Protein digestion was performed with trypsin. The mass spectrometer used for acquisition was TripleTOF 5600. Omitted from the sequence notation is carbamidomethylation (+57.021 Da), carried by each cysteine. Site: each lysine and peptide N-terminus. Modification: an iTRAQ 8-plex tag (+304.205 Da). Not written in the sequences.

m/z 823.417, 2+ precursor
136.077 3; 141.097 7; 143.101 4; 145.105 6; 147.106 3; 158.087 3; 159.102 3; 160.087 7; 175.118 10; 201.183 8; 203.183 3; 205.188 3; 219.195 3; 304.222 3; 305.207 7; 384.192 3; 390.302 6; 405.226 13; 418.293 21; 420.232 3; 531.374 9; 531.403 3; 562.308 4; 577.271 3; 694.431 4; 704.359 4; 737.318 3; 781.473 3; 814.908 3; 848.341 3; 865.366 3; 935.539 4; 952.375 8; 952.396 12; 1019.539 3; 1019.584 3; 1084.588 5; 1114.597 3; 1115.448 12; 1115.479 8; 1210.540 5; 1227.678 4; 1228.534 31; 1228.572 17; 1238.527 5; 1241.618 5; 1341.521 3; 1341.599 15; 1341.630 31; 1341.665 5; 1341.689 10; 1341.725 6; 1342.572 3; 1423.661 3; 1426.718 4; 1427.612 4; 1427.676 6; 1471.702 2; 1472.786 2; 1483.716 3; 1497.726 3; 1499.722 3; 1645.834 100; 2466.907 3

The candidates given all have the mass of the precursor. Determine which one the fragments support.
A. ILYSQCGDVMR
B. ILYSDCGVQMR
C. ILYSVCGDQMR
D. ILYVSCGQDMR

The answer is ILYSQCGDVMR, option A. The number of matched b and y ions is 14 for A, 10 for B, 10 for C and 8 for D.

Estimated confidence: 0.99
What each peak is:
imm. Y: 136.077
y1: 175.118
a1: 390.302
y3: 405.226
b1: 418.293
b2: 531.374
y5: 577.271
b3: 694.431
y6: 737.318
b4: 781.473
prec-NH3²⁺: 814.908
y7-NH3: 848.341
y7: 865.366
y8: 952.396
y9: 1115.448
y10-H2O: 1210.540
y10: 1228.534
b8: 1241.618
b10: 1471.702